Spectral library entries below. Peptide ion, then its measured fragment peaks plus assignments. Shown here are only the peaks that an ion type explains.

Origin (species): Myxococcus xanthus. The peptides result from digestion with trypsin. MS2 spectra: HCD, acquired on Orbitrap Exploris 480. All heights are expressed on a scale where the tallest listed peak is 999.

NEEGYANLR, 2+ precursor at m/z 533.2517
288.204 102 y2+
373.135 147 b3+
402.246 172 y3+
473.283 443 y4+
524.252 82 prec-H2O++
636.344 176 y5+
693.370 895 y6+
804.401 154 y7-H2O+
822.410 999 y7+
Reliability: 99%

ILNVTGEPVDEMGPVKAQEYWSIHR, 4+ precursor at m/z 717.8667
288.118 183 TGE internal
341.218 632 b3+
412.289 149 a4+
440.287 129 b4+
441.200 157 EPVD internal
512.294 289 y4+
659.337 206 y10++
698.371 296 y5+
710.380 164 b7-NH3+
714.685 778 y18+++
727.394 195 b7+
757.399 288 y12++
785.909 698 y13++
810.394 111 y21+++
851.430 353 y14++
861.439 179 y6+
915.953 219 y15++
973.464 615 y16++
990.482 160 y7+
1022.993 156 y17++
1071.533 999 y18++
1118.530 128 y8+
1164.560 314 y20++
1189.578 250 y9+
1215.080 451 y21++
Reliability: 99%

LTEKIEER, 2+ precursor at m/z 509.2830
304.161 657 y2+
326.175 166 b3-H2O+
337.697 168 y5++
393.213 357 y6-H2O++
402.221 255 y6++
433.205 429 y3+
452.741 999 y7++
500.281 749 prec-H2O++
500.772 476 prec-NH3++
546.289 731 y4+
585.366 147 b5+
674.384 694 y5+
803.432 940 y6+
904.464 414 y7+
Reliability: 99%